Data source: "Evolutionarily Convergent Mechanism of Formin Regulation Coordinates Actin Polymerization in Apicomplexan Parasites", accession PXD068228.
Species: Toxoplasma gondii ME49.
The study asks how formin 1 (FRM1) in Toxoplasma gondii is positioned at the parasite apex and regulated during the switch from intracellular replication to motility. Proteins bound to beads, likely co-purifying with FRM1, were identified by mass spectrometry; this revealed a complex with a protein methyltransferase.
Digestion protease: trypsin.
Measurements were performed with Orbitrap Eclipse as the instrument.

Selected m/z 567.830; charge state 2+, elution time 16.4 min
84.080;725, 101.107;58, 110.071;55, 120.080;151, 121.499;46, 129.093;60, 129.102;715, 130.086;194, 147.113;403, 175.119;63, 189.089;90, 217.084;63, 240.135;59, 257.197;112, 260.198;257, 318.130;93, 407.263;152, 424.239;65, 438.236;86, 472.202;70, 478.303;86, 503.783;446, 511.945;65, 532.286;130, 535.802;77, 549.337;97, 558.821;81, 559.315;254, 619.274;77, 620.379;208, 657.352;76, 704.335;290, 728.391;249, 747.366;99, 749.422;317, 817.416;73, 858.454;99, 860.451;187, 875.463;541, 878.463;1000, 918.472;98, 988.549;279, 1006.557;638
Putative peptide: KKEEAAAFLK - 99%
Modified residues: none | Molecular formula: C52H87N13O15 | Theoretical neutral mass: 1133.6445 Da | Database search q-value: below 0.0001 | From protein: Glycerol-3-phosphate dehydrogenase (TGME49_263730, S8GML9) | Neutral mass: 1133.645 Da
Fragment assignments:
m/z 84.080: imm. K-NH3
m/z 101.107: a1
m/z 120.080: imm. F
m/z 129.102: y1-H2O
m/z 130.086: y1-NH3
m/z 147.113: y1
m/z 257.197: b2
m/z 260.198: y2
m/z 407.263: y3
m/z 438.236: b8++
m/z 478.303: y4
m/z 503.783: y9++
m/z 549.337: y5
m/z 558.821: precursor-H2O++
m/z 559.315: precursor-NH3++
m/z 620.379: y6
m/z 657.352: b6
m/z 728.391: b7
m/z 749.422: y7
m/z 860.451: y8-H2O
m/z 875.463: b8
m/z 878.463: y8
m/z 988.549: b9
m/z 1006.557: y9